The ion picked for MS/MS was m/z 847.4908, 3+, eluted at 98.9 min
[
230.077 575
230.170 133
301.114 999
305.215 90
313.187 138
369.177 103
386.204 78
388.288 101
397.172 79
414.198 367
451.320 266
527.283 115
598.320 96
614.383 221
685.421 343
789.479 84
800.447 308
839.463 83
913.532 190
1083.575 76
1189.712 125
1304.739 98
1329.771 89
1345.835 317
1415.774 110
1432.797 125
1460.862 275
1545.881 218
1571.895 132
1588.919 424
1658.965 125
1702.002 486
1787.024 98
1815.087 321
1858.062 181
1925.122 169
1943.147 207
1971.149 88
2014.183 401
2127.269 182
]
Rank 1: DNALLAQLIQDK(+304.21)LDAYK(+304.21)
Match probability: 0.98
Other contenders: none in contention
Modifications: a TMTpro tag on K12 and a TMTpro tag on K17
Elemental formula: C102[13C]14H192N24[15N]4O34
Calculated mass: 2539.4507 Da
Precursor mass error: -0.0 ppm
Matched intensity: 81%
Backbone bonds with an ion: 15 of 16
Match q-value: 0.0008
Protein: Syntaxin-binding protein 1 (Stxbp1, P61765)
Position in protein: 197-213
Measured neutral mass: 2539.451 Da
Identified fragments:
- b2, 230.077
- b3, 301.114
- intact tag, 305.215
- internal LAQ, 313.187
- a4, 386.204
- b4-NH3, 397.172
- b4, 414.198
- y1, 451.320
- b5, 527.283
- b6, 598.320
- y2, 614.383
- y3, 685.421
- internal IQDK(+304.21), 789.479
- y4, 800.447
- b8, 839.463
- y5, 913.532
- y6, 1345.835
- y7, 1460.862
- y8-NH3, 1571.895
- y8, 1588.919
- y9, 1702.002
- y10, 1815.087
- y11-H2O, 1925.122
- y11, 1943.147
- y12, 2014.183
- y13, 2127.269

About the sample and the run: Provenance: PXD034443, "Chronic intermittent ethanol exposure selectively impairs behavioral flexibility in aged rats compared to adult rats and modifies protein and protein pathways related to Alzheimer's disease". Sample from Rattus norvegicus. The proteins had been digested by trypsin. Mass spectrometer: Q Exactive HF.